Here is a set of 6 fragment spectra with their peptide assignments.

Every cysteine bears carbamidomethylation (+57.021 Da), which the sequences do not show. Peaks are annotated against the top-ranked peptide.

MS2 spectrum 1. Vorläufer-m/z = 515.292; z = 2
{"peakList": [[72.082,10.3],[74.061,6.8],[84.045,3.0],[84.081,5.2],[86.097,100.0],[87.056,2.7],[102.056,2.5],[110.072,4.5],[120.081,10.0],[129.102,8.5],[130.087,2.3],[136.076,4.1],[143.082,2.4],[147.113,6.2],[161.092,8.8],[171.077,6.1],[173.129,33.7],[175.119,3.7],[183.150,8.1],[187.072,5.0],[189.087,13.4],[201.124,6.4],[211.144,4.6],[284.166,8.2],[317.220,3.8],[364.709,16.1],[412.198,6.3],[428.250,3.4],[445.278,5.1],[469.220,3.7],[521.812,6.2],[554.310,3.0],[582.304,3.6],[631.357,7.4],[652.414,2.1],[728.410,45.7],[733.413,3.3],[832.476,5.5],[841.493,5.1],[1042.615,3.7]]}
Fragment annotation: 147.113 y1 +K, 317.220 y3 +GL, 445.278 y4 +Q, 631.357 y5 +W, 728.410 y6 +P, 364.709 y6²⁺, 841.493 y7 +L, 189.087 b2 +TS, 129.102 y1-H2O, 130.087 y1-NH3, 428.250 y4-NH3, 171.077 b2-H2O, 74.061 a1, 161.092 a2, 173.129 int. SL-CO, 183.150 int. LP-CO, 201.124 int. SL, 211.144 int. LP, 412.198 int. PWQ, 469.220 int. PWQG, 582.304 int. PWQGL, 84.045 imm Q-NH3, 84.081 imm K-NH3, 86.097 imm L/I
Shortlist:
  TSLPWQGLK - 99%

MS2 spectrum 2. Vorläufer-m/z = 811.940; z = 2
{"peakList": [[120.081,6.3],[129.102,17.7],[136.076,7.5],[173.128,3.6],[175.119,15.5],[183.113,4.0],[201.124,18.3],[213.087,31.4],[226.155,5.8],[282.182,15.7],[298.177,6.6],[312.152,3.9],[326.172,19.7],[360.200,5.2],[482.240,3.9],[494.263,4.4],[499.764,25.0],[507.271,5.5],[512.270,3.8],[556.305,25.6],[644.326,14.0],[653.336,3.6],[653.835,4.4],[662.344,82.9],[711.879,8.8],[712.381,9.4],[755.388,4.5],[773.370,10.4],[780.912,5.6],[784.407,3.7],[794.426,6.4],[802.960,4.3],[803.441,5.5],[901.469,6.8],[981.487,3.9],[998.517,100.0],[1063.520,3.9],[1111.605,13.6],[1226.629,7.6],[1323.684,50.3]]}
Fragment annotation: 175.119 y1 +R, 360.200 y3 +GQ, 507.271 y4 +F, 644.326 y5 +H, 773.370 y6 +E, 901.469 y7 +K, 998.517 y8 +P, 499.764 y8²⁺, 1111.605 y9 +I, 556.305 y9²⁺, 1226.629 y10 +D, 1323.684 y11 +P, 662.344 y11²⁺, 711.879 y12²⁺ +V, 755.388 y13²⁺ +S, 201.124 b2 +LS, 512.270 b5 +VPD, 981.487 y8-NH3, 653.336 y11-H2O²⁺, 653.835 y11-NH3²⁺, 183.113 b2-H2O, 282.182 b3-H2O, 494.263 b5-H2O, 173.128 a2, 213.087 int. PD, 226.155 int. PK, 326.172 int. PDI, 120.081 imm F, 712.381 y12²⁺ isotope
Shortlist:
  LSVPDIPKEHFGQR - 99%

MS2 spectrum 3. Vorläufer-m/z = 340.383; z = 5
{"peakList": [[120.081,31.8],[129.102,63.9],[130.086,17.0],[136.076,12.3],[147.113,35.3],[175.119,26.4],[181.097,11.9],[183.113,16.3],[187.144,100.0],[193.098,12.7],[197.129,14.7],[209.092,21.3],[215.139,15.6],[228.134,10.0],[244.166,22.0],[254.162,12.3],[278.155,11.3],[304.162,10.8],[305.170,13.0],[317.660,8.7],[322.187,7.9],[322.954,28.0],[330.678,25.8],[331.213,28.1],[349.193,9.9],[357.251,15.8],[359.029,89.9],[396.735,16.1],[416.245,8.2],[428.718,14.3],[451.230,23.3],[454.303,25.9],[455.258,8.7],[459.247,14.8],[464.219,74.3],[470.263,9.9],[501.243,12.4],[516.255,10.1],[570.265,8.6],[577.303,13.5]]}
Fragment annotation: 175.119 y1 +R, 304.162 y2 +E, 570.265 y4 +HE, 428.718 y7²⁺ +TGK
Shortlist:
  TKDGVVEITGKHEER - 90%

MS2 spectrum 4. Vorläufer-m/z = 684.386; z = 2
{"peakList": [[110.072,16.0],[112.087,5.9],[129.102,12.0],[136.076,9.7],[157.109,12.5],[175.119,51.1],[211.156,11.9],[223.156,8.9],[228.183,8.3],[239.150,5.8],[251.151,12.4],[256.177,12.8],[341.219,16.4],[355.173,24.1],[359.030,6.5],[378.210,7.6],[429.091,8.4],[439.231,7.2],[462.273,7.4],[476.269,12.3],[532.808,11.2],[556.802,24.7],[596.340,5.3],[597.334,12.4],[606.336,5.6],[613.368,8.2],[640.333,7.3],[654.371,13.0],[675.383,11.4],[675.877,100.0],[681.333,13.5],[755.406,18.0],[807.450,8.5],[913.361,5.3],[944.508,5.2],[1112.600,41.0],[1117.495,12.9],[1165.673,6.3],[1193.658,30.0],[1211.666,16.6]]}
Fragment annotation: 175.119 y1 +R, 613.368 y5, 807.450 y7 +GH, 944.508 y8 +H, 1112.600 y10 +PA, 556.802 y10²⁺, 1211.666 y11 +V, 606.336 y11²⁺, 256.177 b2 +RV, 755.406 b7, 378.210 b7²⁺, 476.269 b9²⁺ +PV, 532.808 b10²⁺ +I, 1193.658 b11 +E, 597.334 b11²⁺, 157.109 y1-H2O, 596.340 y5-NH3, 239.150 b2-NH3, 228.183 a2, 675.383 precursor-H2O²⁺, 675.877 precursor-NH3²⁺, 110.072 imm H, 112.087 imm R-NH3
Shortlist:
  RVPAHGHPVIER - 99%

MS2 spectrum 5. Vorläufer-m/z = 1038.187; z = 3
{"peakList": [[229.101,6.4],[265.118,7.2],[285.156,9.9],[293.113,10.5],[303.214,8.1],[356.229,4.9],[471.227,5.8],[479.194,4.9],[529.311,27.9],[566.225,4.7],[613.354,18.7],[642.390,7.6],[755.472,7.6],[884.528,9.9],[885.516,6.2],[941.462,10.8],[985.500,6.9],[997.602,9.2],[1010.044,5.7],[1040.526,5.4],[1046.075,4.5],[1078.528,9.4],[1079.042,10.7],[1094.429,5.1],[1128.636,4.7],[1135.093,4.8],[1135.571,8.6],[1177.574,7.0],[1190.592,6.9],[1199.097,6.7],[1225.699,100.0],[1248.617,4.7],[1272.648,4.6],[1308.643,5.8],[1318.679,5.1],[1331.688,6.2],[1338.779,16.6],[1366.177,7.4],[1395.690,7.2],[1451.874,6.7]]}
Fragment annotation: 303.214 y2 +KR, 529.311 y4 +PE, 642.390 y5 +I, 755.472 y6 +L, 884.528 y7 +E, 997.602 y8 +L, 1128.636 y9 +M, 1225.699 y10 +P, 613.354 y10²⁺, 1338.779 y11 +L, 1451.874 y12 +L, 1010.044 y17²⁺, 293.113 b2 +YE, 479.194 b3 +W, 566.225 b4 +S, 1094.429 b9, 265.118 a2, 229.101 int. PM, 471.227 int. PMLE
Shortlist:
  YEWSQEEAAGFTDFLLPMLELIPEKR - 99%

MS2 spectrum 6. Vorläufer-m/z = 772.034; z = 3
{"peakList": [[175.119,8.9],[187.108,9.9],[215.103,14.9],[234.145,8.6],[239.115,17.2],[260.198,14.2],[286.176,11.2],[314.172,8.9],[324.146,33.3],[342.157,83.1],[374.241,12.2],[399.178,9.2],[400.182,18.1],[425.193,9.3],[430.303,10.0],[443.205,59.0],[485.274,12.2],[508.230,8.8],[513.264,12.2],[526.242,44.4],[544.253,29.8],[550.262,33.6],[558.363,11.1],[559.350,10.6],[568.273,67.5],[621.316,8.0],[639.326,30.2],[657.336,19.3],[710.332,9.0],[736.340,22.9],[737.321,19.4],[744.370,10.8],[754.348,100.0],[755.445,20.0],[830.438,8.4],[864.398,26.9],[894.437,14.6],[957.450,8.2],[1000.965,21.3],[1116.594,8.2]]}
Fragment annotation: 234.145 y2 +SK, 864.398 y14²⁺, 957.450 y16²⁺ +SV, 1000.965 y17²⁺ +S, 215.103 b2 +VD, 314.172 b3 +V, 187.108 a2, 286.176 a3
Shortlist:
  VDVSSVPDHLKEQEDWTDSK - 90%

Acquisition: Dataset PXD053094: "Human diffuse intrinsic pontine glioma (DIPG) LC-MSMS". The sample is from Homo sapiens. The sample: material: anti-Flag immunoprecipitate from whole-cell lysate; extract: Flag affinity pull-down, SDS-PAGE gel bands. Digestion enzyme: trypsin. Fragmentation was carried out by HCD, with Q Exactive HF as the instrument.